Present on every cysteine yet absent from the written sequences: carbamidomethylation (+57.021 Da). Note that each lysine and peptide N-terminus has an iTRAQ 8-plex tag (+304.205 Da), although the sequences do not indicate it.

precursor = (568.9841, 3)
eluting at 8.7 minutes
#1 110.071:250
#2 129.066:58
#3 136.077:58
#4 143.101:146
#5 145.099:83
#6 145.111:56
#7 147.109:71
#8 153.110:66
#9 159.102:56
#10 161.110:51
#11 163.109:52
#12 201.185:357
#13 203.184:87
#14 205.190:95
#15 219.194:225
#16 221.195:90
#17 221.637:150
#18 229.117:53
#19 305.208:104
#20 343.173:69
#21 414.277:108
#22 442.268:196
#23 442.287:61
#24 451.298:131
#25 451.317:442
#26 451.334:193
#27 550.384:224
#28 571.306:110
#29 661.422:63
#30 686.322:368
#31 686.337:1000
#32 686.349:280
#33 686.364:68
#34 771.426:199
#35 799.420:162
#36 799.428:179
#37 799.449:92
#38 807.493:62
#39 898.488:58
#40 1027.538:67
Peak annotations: 110.07 is imm. H; 221.64 is b1^2; 229.12 is int(DI); 305.21 is whole tag; 414.28 is a1; 442.27 is b1; 451.32 is y1; 550.38 is y2; 571.31 is b2; 661.42 is y3-NH3; 686.34 is b3; 771.43 is a4; 799.43 is b4; 807.49 is y4; 898.49 is b5; 1027.54 is b6
Ranking:
  HEDIVEQVK	99%
Formula: C61[13C]14H125N19[15N]2O23
Precursor mass error: -21.3 ppm
Explained intensity: 52%
Bonds covered: 8 of 8
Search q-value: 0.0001
Order not shown by the fragments: none

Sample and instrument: This one is from Arachis hypogaea. Enzyme used for proteolysis: trypsin. Acquisition instrument: TripleTOF 5600.